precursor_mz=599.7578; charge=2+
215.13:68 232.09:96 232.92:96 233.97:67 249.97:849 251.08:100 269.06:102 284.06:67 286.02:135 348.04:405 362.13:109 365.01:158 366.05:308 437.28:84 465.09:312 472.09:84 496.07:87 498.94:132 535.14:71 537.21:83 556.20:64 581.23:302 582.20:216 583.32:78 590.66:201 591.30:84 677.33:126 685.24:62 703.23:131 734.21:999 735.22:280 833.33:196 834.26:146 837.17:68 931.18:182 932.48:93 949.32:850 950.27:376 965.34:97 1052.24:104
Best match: ERTGAGMMDCK, very strong
Molecular formula: C45H79N15O17S3
Calculated mass: 1197.4940 Da
Matched intensity: 50%
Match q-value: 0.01
Stretches of unproven order: T3-M7
Peak identities:
- b9+, 949.32
- y2+, 249.97
- y3-NH3+, 348.04
- b9+ iso1, 950.27
- precursor-H2O++, 590.66
- b9-H2O+, 931.18
- y3+, 365.01
- b8+, 834.26
- b2+, 286.02
- b7+, 703.23
- b10+, 1052.24
- b2-NH3+, 269.06
- y2-NH3+, 232.92
- y2-H2O+, 232.09
- y4+, 496.07
- y10++, 535.14
- b7-H2O+, 685.24

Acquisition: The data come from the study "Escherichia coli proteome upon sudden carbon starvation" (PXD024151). Sample species: Escherichia coli. The study compares the proteome of Escherichia coli in exponential growth in LB with cells that were suddenly shifted to carbon-free M9 salts for 4 hours. Each condition has two biological replicates, analysed label-free. Conditions of this sample: material: cells. The protease used was trypsin. MS instrument: LTQ Orbitrap Elite | fragmentation: CID. Fragment masses are of low resolution, good to about 0.5 m/z.